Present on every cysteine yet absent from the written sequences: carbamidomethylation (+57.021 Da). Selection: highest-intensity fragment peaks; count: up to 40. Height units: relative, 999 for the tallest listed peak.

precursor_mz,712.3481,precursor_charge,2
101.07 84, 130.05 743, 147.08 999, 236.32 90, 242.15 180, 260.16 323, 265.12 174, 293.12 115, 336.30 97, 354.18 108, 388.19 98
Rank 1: EYLQMLQNGSLQ
P(correct): 0.90
Mods: none | Calculated monoisotopic mass: 1422.6813 Da | Precursor mass error: +0.2 ppm | Backbone bonds with an ion: 3 of 11 | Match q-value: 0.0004 | Taxon: Mus musculus | Neutral mass: 1422.682 Da | Order not fixed by the main ion series: E1-Y2, L3-S10
Annotated peaks:
101.07 84 [n/a], 130.05 743 [y1-NH3], 147.08 999 [y1], 236.32 90 [n/a], 242.15 180 [y2-H2O], 260.16 323 [y2], 265.12 174 [a2], 293.12 115 [b2], 336.30 97 [n/a], 354.18 108 [n/a], 388.19 98 [b3-H2O]

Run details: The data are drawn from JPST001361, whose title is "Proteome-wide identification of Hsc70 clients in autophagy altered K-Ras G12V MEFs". The sample comes from Mus musculus. The study identifies proteins bound to the chaperone Hsc70 in mouse embryonic fibroblasts carrying oncogenic K-Ras G12V, in cells with altered autophagy. Hsc70 complexes were co-immunoprecipitated and analysed by quantitative nano-LC-MS/MS. Four sample groups were each run in triplicate. Recorded for this sample: strain: mouse embryonic fibroblasts, K-Ras G12V; material: cells; extract: Hsc70 co-immunoprecipitation. The digest was prepared with trypsin. Data acquired on Q Exactive.